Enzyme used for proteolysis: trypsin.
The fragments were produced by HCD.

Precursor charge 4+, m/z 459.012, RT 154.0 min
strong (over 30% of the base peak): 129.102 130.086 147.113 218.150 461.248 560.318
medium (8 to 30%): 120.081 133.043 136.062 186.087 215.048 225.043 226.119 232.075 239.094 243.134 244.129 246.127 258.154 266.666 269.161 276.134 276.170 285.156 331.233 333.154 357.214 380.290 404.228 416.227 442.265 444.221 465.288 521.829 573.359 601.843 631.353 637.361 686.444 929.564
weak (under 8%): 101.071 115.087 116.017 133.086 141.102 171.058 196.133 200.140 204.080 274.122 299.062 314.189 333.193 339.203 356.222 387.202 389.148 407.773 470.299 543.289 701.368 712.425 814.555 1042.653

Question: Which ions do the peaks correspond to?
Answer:
ion	m/z
y1+	147.113
y2+	218.150
y3+	331.233
y5+	573.359
y6+	686.444
y7++	407.773
y8+	929.564
y8++	465.288
y9+	1042.653
y9++	521.829
y10++	601.843
y11++	637.361
b2+	276.170
b3+	404.228
b4+	461.248
b5+	560.318
b6+	631.353
y1-H2O+	129.102
y1-NH3+	130.086
y2-H2O+	200.140
y4-H2O+	442.265
b3-NH3+	387.202
b4-NH3+	444.221
b5-NH3+	543.289
int. QG	186.087
int. AC(cam)-CO	204.080
int. AC(cam)	232.075
int. IE	243.134
int. DK	244.129
int. C(cam)L-CO	246.127
int. C(cam)L	274.122
int. FQ	276.134
int. QGV	285.156
int. FQG	333.154
int. LDK	357.214
int. C(cam)LD	389.148
int. LDKL	470.299
imm(Q)	101.071
imm(F)	120.081
imm(C(cam))	133.043

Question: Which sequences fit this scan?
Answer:
#1 KFQGVAC(cam)LDKLIELAK (prob. 0.99)

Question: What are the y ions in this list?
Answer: y1, y2, y3, y5, y6, y7, y8, y9, y10 and y11.

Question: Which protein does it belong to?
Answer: Myeloid cell nuclear differentiation antigen (MNDA, P41218), residues 55 to 70.